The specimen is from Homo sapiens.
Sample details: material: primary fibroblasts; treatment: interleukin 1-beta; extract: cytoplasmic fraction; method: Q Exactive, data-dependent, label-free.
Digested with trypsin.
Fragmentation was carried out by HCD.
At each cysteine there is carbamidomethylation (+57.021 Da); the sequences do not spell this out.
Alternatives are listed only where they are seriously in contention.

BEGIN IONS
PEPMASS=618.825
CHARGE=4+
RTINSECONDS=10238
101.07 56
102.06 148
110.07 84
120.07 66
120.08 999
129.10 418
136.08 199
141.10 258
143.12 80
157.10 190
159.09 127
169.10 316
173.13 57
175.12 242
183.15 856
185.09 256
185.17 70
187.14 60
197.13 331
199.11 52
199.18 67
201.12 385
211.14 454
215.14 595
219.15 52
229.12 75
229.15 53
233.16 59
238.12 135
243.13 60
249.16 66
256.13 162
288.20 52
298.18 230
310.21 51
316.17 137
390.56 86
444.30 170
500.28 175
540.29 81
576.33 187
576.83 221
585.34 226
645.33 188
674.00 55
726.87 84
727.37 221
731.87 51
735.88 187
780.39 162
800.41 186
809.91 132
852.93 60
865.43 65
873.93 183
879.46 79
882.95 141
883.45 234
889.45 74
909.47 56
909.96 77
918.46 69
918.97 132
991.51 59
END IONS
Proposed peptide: ELPLSPAFFGEDGIFRHDRLR, confident
Formula: C113H170N32O31; Matched intensity: 74%; Bond coverage: 10 of 20; Protein match: Pre-B-cell leukemia transcription factor-interacting protein 1 (PBXIP1, Q96AQ6)
Ions assigned:
  102.06 a1
  110.07 imm. H
  120.08 imm. F
  141.10 PA-CO internal
  157.10 SP-CO internal
  169.10 PA internal
  173.13 LS-CO internal
  175.12 y1
  183.15 LP-CO internal
  185.09 SP internal
  201.12 LS internal
  211.14 LP internal
  215.14 a2
  238.12 SPA-H2O internal
  243.13 b2
  256.13 SPA internal
  288.20 y2
  298.18 PLS internal
  316.17 PAF internal
  390.56 y9(3+)
  444.30 y3
  500.28 y7(2+)
  576.33 y9-H2O(2+)
  576.83 y9-NH3(2+)
  585.34 y9(2+)
  674.00 y17(3+)
  726.87 y12-H2O(2+)
  727.37 y12-NH3(2+)
  735.88 y12(2+)
  800.41 y13-H2O(2+)
  873.93 y14-H2O(2+)
  882.95 y14(2+)
  883.45 y14(2+) isotope
  909.47 y15-H2O(2+)
  918.46 y15(2+)
  918.97 y15(2+) isotope